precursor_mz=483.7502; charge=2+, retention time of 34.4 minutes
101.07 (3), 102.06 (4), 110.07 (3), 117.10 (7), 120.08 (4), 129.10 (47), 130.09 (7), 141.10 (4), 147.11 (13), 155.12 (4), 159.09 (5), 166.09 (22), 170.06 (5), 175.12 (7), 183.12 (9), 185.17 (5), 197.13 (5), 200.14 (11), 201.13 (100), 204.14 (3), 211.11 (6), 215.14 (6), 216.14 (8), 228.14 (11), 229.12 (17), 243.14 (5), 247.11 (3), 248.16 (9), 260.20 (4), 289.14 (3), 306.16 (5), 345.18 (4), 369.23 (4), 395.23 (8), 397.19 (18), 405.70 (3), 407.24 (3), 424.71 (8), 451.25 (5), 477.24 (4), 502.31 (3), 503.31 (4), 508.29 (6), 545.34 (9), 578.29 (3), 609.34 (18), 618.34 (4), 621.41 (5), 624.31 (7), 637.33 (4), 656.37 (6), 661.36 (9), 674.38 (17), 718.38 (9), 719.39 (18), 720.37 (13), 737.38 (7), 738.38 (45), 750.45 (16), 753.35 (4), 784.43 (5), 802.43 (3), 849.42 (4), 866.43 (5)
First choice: DLETTM(ox)IK
P(correct): 99%
Calculated mass: 965.4739 Da | Explained intensity: 49% | Backbone bonds with an ion: 6 of 7 | Species: Carnobacterium maltaromaticum | Neutral mass: 965.486 Da | Residues the ladder does not order: D1-L2
Peak identities:
  102.06 imm. E
  129.10 y1-H2O
  130.09 y1-NH3
  147.11 y1
  201.13 a2
  211.11 b2-H2O
  229.12 b2
  260.20 y2
  407.24 y3
  508.29 y4
  545.34 y5-CH4SO
  609.34 y5
  674.38 y6-CH4SO
  720.37 y6-H2O
  738.38 y6

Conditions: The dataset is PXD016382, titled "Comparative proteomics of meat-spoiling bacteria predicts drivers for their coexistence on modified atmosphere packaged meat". Sample conditions: material: bacterial cells; medium: meat simulation medium; time: exponential growth phase. Proteolysis: trypsin. Spectra were acquired by HCD fragmentation; the instrument was Q Exactive HF-X.